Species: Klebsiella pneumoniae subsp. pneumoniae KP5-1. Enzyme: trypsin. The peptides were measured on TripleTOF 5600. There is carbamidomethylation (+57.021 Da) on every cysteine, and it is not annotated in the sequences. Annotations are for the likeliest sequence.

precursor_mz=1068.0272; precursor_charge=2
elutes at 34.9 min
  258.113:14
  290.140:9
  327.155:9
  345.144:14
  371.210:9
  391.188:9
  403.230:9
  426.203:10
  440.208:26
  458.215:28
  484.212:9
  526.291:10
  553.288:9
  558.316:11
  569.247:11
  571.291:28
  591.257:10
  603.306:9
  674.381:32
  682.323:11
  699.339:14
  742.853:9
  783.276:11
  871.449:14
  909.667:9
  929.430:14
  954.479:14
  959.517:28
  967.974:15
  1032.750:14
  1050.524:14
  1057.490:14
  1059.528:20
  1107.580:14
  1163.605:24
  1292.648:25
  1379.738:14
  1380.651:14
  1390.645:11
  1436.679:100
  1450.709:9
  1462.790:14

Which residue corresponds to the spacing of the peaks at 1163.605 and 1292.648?
A difference of 129.043 is observed; it matches glutamate (E), residue mass 129.043.

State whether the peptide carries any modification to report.
No reportable modification.

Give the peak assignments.
y(2) = 290.140; y(3) = 403.230; y(6) = 674.381; y(9) = 959.517; y(11) = 1163.605; y(12) = 1292.648; y(14) = 1436.679; y(19)++ = 967.974; b(5) = 458.215; b(5)-H2O = 440.208; b(6)-H2O = 553.288; b(7)-NH3 = 682.323; precursor-NH3++ = 1059.528; int. SGEA = 345.144

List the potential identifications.
1. LSGEALQGSEGFGIDASILDR (99%)